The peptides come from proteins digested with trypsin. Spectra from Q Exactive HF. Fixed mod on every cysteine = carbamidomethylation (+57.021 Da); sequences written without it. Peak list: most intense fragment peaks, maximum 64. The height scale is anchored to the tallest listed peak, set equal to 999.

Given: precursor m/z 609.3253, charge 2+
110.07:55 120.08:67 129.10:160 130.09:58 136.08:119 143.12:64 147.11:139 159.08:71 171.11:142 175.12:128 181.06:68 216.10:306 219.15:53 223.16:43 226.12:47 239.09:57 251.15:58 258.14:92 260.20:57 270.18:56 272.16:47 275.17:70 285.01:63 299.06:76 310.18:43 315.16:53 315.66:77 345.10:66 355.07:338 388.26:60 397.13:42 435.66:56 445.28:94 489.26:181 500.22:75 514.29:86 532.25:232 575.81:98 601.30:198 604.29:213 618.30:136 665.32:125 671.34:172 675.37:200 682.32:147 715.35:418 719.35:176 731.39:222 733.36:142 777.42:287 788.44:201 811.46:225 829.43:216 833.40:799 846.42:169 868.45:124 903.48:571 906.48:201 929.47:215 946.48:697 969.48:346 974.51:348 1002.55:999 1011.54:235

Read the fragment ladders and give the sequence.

The precursor ion (m/z 609.3253, charge 2+) has a neutral mass of 1216.636 Da.

The y-ion series, read from the C-terminus, with a start of 19.018 (water plus a proton):
y1 147.11: +128.09 = K
y2 275.17: +128.06 = Q
y3 388.26: +113.09 = L/I
y4 445.28: +57.02 = G
y6 675.37: +230.09 = a gap, perhaps E + T, or M + V
y7 788.44: +113.07 = L/I
y8 903.48: +115.04 = D
y9 1002.55: +99.07 = V
Subtract the last y ion from the whole peptide (MH+): 215.09 = a gap, perhaps N + T, or Q + S

These steps get as far as (215.09 Da)VDL(230.09 Da)GLQK, leaving the gaps open. Leu and Ile weigh the same, so both are written L.

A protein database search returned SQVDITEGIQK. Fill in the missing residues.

215.09 Da is SQ, whose residues add up to 215.091.
230.09 Da is TE, whose residues add up to 230.090.
Peptide mass: 1216.630 Da (calculated).

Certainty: 0.99
Matched peaks: [(129.10, "y1-H2O"), (130.09, "y1-NH3"), (147.11, "y1"), (216.10, "b2"), (258.14, "y2-NH3"), (275.17, "y2"), (388.26, "y3"), (445.28, "y4"), (675.37, "y6"), (788.44, "y7"), (903.48, "y8"), (1002.55, "y9")]